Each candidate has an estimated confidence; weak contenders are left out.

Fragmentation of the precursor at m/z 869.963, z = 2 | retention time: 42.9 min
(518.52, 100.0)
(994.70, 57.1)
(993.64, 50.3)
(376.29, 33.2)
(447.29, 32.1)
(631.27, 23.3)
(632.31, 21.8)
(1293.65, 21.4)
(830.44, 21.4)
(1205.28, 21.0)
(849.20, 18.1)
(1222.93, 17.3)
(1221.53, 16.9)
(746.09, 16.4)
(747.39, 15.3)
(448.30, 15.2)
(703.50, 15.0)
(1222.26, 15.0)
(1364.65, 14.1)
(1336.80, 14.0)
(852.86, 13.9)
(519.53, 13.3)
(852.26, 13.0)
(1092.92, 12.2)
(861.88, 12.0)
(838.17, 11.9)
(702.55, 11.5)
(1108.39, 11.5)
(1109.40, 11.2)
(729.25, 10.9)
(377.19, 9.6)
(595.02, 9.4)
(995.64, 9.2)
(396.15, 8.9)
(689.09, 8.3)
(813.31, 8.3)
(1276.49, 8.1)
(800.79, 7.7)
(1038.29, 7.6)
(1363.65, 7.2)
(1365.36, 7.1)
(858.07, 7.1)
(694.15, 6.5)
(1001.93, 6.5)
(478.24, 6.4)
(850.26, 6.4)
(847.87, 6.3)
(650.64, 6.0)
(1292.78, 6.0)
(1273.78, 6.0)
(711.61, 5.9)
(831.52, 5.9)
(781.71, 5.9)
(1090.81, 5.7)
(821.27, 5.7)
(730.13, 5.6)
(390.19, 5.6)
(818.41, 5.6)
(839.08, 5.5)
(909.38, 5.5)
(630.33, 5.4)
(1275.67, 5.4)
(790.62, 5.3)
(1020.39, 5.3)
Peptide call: NSTTDQVYQAIAAK(tmt) (secure)
Mods: a TMT 6/10/11-plex tag on K14
Calculated mass: 1737.9100 Da
Intensity explained: 45%
Bonds covered: 7 of 13
Precursor neutral mass: 1737.911 Da
What each peak is:
* 376.29 = y1
* 377.19 = y1 isotope
* 447.29 = y2
* 518.52 = y3
* 519.53 = y3 isotope
* 630.33 = b6-NH3
* 631.27 = y4
* 702.55 = y5
* 729.25 = b7-NH3
* 730.13 = b7-NH3 isotope
* 746.09 = b7
* 830.44 = y6
* 831.52 = y6 isotope
* 909.38 = b8
* 993.64 = y7
* 1020.39 = b9-NH3
* 1108.39 = b10
* 1221.53 = b11
* 1275.67 = b12-NH3
* 1292.78 = b12
* 1363.65 = b13

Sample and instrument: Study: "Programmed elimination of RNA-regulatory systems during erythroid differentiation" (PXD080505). The study's record names Homo sapiens and Mus musculus. Recorded for this sample: material: sorted blood reticulocytes; method: TMT multiplexed, SPS-MS3 with FAIMS; fraction: BPRP fraction 12. Digestion of the proteins employed trypsin. Fragmented using CID. The fragment scans are low resolution (about ±0.5 m/z).